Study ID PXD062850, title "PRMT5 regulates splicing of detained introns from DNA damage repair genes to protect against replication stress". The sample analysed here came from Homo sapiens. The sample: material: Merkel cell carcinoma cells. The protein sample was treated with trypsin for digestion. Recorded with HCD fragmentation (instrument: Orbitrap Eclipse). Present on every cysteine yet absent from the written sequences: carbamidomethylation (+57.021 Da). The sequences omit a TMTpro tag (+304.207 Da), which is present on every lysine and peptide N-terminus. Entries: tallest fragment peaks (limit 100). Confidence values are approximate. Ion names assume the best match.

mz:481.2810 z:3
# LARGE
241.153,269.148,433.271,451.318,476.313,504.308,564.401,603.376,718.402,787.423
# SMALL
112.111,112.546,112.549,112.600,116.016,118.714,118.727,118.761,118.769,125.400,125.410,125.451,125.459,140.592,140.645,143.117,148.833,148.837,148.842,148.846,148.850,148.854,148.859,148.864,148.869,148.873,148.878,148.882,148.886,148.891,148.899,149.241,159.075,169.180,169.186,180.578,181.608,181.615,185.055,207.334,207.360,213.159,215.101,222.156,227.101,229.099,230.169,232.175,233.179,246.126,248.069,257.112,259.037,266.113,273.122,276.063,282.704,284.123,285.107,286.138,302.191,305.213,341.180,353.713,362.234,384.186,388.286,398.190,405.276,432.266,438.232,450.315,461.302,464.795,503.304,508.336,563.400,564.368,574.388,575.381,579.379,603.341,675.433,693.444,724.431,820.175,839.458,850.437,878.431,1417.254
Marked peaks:
- y1 +K, 451.318
- y2 +L, 564.401
- y2(2+), 282.704
- y3 +C, 724.431
- y4 +D, 839.458
- b1 +G, 362.234
- b2 +A, 433.271
- b3 +A, 504.308
- b4 +V, 603.376
- b5 +D, 718.402
- b6 +C, 878.431
- a2, 405.276
- a3, 476.313
- a4, 575.381
- a6, 850.437
- int(VD), 215.101
- int(DC-28), 248.069
- int(DC), 276.063
- int(AVD), 286.138
- cleaved tag, 305.213
Possible identities: {"GAAVDCLK": "99%"}
Elemental formula: C50[13C]14H110N12[15N]4O18S
Monoisotopic mass: 1440.8256 Da
Error: -3.1 ppm
Share of listed intensity explained: 63%
Bond coverage: 7 of 7
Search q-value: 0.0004
Source protein: Ankyrin repeat domain-containing protein 16 (ANKRD16, Q6P6B7)
Neutral mass: 1440.821 Da